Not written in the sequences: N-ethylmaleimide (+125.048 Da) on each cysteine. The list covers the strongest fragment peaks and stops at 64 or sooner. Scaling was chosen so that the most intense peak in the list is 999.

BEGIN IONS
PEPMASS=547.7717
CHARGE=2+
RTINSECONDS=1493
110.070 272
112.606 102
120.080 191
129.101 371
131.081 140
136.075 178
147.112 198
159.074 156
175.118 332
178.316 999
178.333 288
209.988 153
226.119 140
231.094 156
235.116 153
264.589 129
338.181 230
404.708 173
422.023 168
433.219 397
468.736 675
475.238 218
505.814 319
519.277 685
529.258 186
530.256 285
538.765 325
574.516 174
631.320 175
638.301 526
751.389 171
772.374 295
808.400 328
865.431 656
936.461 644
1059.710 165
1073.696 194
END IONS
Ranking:
1. GTAGGLYHYR (0.99)
Modified residues: none
Precursor mass error: -1.5 ppm
Matched intensity: 50%
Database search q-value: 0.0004
Precursor neutral mass: 1093.529 Da
Cleavage: one end was not made by the enzyme
Fragment ions: 110.070: imm. H; 131.081: a2; 136.075: imm. Y; 159.074: b2; 175.118: y1; 338.181: y2; 404.708: y6++; 433.219: y7++; 468.736: y8++; 475.238: y3; 538.765: precursor-H2O++; 638.301: y4; 751.389: y5; 808.400: y6; 865.431: y7; 936.461: y8

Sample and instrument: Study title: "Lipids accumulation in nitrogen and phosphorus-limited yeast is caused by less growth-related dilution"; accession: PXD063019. The study covers Yarrowia lipolytica and Rhodotorula toruloides. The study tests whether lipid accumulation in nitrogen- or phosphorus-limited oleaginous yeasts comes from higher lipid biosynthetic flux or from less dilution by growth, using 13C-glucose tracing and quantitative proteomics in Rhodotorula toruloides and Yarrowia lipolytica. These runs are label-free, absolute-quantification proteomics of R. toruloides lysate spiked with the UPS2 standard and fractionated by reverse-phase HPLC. Protease: trypsin. Fragmented using HCD.